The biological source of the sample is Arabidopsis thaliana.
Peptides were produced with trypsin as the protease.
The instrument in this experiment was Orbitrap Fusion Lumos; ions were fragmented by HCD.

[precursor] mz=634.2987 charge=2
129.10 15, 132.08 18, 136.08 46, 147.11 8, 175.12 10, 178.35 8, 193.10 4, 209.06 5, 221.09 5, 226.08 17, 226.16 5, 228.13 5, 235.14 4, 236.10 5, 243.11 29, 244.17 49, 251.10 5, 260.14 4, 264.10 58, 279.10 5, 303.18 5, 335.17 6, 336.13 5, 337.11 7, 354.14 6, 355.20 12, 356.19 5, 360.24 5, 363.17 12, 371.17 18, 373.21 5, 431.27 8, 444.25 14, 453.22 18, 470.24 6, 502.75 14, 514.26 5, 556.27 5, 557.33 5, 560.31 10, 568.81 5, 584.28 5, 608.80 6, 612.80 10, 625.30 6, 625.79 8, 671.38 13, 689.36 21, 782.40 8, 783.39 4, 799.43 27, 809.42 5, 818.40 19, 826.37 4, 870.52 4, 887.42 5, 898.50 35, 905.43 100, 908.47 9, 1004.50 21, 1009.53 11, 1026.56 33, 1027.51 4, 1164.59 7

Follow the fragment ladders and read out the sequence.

Neutral precursor mass: 1266.583 Da, from m/z 634.2987 at charge 2+.

y ladder as read from the C-terminus, with water plus a proton (19.018) as the base:
y1 175.12: +156.10 = R
y3 360.24: +185.12 = a mass that would fit G + K
y4 431.27: +71.03 = A
y5 560.31: +129.04 = E
y6 689.36: +129.05 = E
y7 818.40: +129.04 = E
y8 905.43: +87.03 = S
y9 1004.50: +99.07 = V
Remainder from the last y ion to MH+: 263.09 = an open gap

The b-ion series, read from the N-terminus, with a start of 1.007 (one proton):
b? 264.10: +263.09 = an open gap
b? 363.17: +99.07 = V

Sequence with mass gaps: [263.09 Da]VSEEEA[185.12 Da]R.

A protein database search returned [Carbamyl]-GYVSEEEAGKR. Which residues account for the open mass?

263.09: [Carbamyl]-GY, 263.091 by calculation
185.12: GK, 185.116 by calculation
Calculated mass 1266.584 Da; observed 1266.583 Da.

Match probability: 0.85
Fragment ions:
* 905.43 = y8
* 264.10 = b2
* 136.08 = immonium Y
* 1004.50 = y9
* 689.36 = y6
* 818.40 = y7
* 453.22 = y8++
* 502.75 = y9++
* 363.17 = b3
* 560.31 = y5
* 175.12 = y1
* 625.79 = precursor-NH3++
* 431.27 = y4
* 335.17 = a3
* 584.28 = y10++
* 887.42 = y8-H2O
* 236.10 = a2
* 360.24 = y3